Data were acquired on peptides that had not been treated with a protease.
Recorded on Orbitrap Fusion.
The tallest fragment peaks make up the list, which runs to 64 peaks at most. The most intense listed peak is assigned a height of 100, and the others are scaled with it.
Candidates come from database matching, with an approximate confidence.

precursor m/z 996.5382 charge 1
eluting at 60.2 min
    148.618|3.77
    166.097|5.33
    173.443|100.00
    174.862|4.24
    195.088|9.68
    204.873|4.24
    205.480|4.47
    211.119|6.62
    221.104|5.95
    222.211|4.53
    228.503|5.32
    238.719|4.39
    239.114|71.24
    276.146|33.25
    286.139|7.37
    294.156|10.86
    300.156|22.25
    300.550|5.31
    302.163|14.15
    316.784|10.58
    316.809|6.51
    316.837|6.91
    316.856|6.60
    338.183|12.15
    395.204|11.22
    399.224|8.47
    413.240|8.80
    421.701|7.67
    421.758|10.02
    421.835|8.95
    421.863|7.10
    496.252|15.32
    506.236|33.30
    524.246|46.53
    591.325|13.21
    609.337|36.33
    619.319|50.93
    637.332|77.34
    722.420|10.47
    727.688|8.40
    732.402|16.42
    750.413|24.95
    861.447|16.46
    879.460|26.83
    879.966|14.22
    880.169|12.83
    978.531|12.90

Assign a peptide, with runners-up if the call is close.
HTVGELIEV (almost certain)

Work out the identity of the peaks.
211.12: a2, 239.11: b2, 286.14: int. VGE, 300.16: int. GEL, 338.18: b3, 395.20: b4, 399.22: int. VGEL, 413.24: int. GELI, 496.25: a5, 506.24: b5-H2O, 524.25: b5, 609.34: a6, 619.32: b6-H2O, 637.33: b6, 722.42: a7, 732.40: b7-H2O, 750.41: b7, 861.45: b8-H2O, 879.46: b8, 978.53: p-H2O